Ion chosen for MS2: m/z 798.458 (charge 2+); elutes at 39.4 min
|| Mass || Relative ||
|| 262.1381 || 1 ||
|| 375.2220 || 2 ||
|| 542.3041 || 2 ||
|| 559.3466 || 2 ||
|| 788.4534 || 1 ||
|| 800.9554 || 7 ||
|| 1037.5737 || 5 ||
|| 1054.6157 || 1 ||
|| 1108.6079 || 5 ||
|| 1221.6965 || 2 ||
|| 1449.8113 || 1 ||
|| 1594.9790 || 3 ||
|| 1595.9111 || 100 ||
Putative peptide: LSNARPGLIDALLDK (confidence 90%)
Explained intensity: 91%
Cleavages seen: 6 of 14
Protein: UDP-N-acetylglucosamine 1-carboxyvinyltransferase (murA, B8GZB1)
Position in protein: 256-270
Organism: Caulobacter vibrioides
Residues the ladder does not order: L1-R5, P6-D10
Peak labels:
262.14 → y2
375.22 → y3
559.35 → y5
1054.62 → y10
542.30 → b5
1037.57 → b10
1108.61 → b11
1221.70 → b12
1449.81 → b14
1595.91 → precursor

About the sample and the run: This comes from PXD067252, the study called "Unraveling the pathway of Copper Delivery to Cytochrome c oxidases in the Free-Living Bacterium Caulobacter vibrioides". Source organism: Caulobacter vibrioides NA1000. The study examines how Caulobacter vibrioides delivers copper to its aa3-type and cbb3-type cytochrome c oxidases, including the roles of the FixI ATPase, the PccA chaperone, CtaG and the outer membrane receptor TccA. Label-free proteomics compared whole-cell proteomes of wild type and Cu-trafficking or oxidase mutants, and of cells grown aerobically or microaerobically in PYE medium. Sample conditions: strain: NA1000; material: whole cells. The enzyme used for digestion was trypsin. Instrument used: timsTOF Pro.